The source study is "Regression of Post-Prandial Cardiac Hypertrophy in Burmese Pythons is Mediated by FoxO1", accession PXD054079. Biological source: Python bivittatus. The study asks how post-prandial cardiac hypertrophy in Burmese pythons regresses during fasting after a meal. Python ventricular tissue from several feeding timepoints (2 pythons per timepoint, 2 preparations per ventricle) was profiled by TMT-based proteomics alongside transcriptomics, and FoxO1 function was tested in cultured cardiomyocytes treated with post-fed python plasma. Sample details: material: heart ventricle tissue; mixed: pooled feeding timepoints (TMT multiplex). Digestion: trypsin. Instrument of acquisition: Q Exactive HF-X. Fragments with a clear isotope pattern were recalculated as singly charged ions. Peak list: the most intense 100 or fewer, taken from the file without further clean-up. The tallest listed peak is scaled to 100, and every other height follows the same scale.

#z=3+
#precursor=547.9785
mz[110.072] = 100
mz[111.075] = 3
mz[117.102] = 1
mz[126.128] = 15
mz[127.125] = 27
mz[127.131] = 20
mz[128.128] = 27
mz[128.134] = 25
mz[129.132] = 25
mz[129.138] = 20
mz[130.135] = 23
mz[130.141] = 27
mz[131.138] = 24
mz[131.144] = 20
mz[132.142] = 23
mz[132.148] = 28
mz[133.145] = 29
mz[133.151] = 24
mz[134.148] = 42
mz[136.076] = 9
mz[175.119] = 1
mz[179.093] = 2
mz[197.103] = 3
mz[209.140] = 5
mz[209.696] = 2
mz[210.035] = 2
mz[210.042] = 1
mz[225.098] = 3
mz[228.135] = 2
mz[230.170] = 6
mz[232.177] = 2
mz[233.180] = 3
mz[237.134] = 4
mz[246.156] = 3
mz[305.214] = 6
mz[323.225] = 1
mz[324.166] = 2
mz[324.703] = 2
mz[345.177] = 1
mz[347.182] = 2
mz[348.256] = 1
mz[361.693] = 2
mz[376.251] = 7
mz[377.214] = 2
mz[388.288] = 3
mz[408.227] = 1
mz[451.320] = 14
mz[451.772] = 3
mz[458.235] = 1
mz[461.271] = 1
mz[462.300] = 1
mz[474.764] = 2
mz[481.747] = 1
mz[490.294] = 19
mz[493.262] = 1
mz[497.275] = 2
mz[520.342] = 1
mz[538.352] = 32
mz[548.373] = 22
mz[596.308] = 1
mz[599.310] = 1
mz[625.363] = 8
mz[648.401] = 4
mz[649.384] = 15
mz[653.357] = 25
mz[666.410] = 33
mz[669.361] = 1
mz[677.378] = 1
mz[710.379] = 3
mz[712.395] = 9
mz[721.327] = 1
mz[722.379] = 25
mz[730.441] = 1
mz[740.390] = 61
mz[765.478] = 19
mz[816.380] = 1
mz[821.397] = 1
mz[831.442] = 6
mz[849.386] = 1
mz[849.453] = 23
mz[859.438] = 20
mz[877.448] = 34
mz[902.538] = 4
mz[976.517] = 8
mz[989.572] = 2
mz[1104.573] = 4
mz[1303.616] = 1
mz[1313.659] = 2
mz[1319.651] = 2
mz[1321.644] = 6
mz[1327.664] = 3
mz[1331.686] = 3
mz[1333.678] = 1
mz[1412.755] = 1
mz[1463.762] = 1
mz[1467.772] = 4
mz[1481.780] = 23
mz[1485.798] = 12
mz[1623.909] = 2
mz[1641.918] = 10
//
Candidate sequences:
  (+304.21)-ANYSHVQSK(+304.21)	0.99
PTMs: a TMTpro tag on the N-terminus and a TMTpro tag on K9; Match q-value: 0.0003; Protein: Microtubule-associated protein (MAP4, A0A9F5IVT9); Location: 2448-2456; Observed mass: 1640.914 Da
Annotation:
m/z 110.07: H immonium
m/z 740.39: b4
m/z 134.15: tag reporter
m/z 877.45: b5
m/z 666.41: y3
m/z 538.35: y2
m/z 133.15: tag reporter
m/z 132.15: tag reporter
m/z 128.13: tag reporter
m/z 130.14: tag reporter
m/z 127.13: tag reporter
m/z 722.38: b4-H2O
m/z 653.36: b3
m/z 128.13: tag reporter
m/z 129.13: tag reporter
m/z 133.15: tag reporter
m/z 131.14: tag reporter
m/z 849.45: a5
m/z 130.14: tag reporter
m/z 132.14: tag reporter
m/z 131.14: tag reporter
m/z 127.13: tag reporter
m/z 129.14: tag reporter
m/z 859.44: b5-H2O
m/z 765.48: y4
m/z 490.29: b2
m/z 649.38: y3-NH3
m/z 126.13: tag reporter
m/z 451.32: y1
m/z 1641.92: precursor
m/z 136.08: Y immonium
m/z 712.40: a4
m/z 625.36: a3
m/z 976.52: b6
m/z 376.25: b1
m/z 305.21: cleaved tag
m/z 209.14: int(HV-CO)
m/z 1104.57: b7
m/z 648.40: y3-H2O
m/z 902.54: y5
m/z 237.13: int(HV)
m/z 197.10: int(SH-CO)
m/z 451.77: y5(2+)
m/z 111.08: H immonium isotope
m/z 225.10: int(SH)
m/z 324.70: y3-H2O(2+)
m/z 228.14: int(VQ)
m/z 324.17: int(SHV)
m/z 989.57: y6
m/z 348.26: a1
m/z 520.34: y2-H2O
m/z 596.31: b8(2+)
m/z 462.30: a2